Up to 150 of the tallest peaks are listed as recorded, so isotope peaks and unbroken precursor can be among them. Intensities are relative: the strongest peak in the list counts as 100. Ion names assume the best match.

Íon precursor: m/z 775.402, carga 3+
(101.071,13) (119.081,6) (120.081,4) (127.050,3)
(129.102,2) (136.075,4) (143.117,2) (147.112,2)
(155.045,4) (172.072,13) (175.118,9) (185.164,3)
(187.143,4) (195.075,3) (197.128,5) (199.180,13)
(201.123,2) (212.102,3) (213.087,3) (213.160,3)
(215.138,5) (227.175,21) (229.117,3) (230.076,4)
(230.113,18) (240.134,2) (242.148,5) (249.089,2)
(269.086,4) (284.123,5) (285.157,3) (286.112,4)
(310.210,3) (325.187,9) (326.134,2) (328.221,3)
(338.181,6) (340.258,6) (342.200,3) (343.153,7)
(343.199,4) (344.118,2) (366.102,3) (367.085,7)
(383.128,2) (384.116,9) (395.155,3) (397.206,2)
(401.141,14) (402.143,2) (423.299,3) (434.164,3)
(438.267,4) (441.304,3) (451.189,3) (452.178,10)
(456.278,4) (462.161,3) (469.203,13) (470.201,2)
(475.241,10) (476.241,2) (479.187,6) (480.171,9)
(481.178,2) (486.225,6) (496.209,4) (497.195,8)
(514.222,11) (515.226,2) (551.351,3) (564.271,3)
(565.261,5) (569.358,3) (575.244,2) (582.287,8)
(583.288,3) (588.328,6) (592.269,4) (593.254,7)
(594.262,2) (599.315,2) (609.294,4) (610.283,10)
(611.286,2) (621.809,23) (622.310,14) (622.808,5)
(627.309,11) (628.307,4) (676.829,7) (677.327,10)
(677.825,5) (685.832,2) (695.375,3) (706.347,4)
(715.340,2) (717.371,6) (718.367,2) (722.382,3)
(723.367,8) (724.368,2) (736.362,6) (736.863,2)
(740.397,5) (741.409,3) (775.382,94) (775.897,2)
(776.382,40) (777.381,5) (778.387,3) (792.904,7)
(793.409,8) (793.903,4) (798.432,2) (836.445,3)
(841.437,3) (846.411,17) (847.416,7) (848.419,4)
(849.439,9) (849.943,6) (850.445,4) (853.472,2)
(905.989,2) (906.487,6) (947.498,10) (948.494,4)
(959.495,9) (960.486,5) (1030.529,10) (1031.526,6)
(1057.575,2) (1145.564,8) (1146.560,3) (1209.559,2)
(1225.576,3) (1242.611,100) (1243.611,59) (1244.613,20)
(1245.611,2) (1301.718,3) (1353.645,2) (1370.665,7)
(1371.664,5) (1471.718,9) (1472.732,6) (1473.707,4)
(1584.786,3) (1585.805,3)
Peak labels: [(175.118, "y1"), (338.181, "y2"), (475.241, "y3"), (588.328, "y4"), (717.371, "y5"), (846.411, "y6"), (959.495, "y7"), (1030.529, "y8"), (1145.564, "y9"), (1242.611, "y10"), (621.809, "y10^2"), (1370.665, "y11"), (685.832, "y11^2"), (1471.718, "y12"), (736.362, "y12^2"), (1584.786, "y13"), (792.904, "y13^2"), (849.439, "y14^2"), (905.989, "y15^2"), (172.072, "b2"), (286.112, "b3"), (401.141, "b4"), (514.222, "b5"), (627.309, "b6"), (740.397, "b7"), (853.472, "b8"), (564.271, "y9-H2O^2"), (1225.576, "y10-NH3"), (1353.645, "y11-NH3"), (676.829, "y11-H2O^2"), (677.327, "y11-NH3^2"), (155.045, "b2-NH3"), (269.086, "b3-NH3"), (383.128, "b4-H2O"), (384.116, "b4-NH3"), (496.209, "b5-H2O"), (497.195, "b5-NH3"), (609.294, "b6-H2O"), (610.283, "b6-NH3"), (722.382, "b7-H2O"), (723.367, "b7-NH3"), (836.445, "b8-NH3"), (599.315, "a6"), (187.143, "int. LT-CO"), (197.128, "int. LT-H2O"), (199.180, "int. LL-CO"), (201.123, "int. DL-CO"), (212.102, "int. TQ-H2O"), (213.087, "int. PD"), (215.138, "int. LT"), (227.175, "int. LL"), (229.117, "int. DL"), (230.076, "int. ND"), (230.113, "int. TQ"), (284.123, "int. PDA"), (310.210, "int. ILT-H2O"), (325.187, "int. LTQ-H2O"), (328.221, "int. ILT"), (340.258, "int. LLI"), (342.200, "int. DLL"), (343.199, "int. LTQ"), (344.118, "int. NND"), (397.206, "int. PDAI"), (441.304, "int. LILT"), (456.278, "int. ILTQ"), (101.071, "immonium Q"), (136.075, "immonium Y"), (402.143, "b4 isotope"), (476.241, "y3 isotope"), (515.226, "b5 isotope"), (611.286, "b6-NH3 isotope"), (622.310, "y10^2 isotope"), (622.808, "y10^2 2nd isotope"), (628.307, "b6 isotope"), (677.825, "y11-NH3^2 isotope"), (724.368, "b7-NH3 isotope"), (736.863, "y12^2 isotope"), (793.409, "y13^2 isotope"), (793.903, "y13^2 2nd isotope"), (847.416, "y6 isotope"), (848.419, "y6 2nd isotope"), (849.943, "y14^2 isotope"), (850.445, "y14^2 2nd isotope"), (1031.526, "y8 isotope"), (1146.560, "y9 isotope"), (1243.611, "y10 isotope"), (1244.613, "y10 2nd isotope"), (1245.611, "y10 3rd isotope"), (1371.664, "y11 isotope"), (1472.732, "y12 isotope")]
Sequences that fit:
* GNNDLLILTQPDAIEEIHYR	99%
Elemental formula: C102H162N28O34
Monoisotopic mass: 2323.1808 Da
Bond coverage: 18 of 19
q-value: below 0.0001
Observed mass: 2323.184 Da
Residues the ladder does not order: G1-N2

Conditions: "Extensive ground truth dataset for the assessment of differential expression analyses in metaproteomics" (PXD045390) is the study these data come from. The protease used was trypsin. The instrument was Orbitrap Exploris 480, and the fragmentation method was HCD.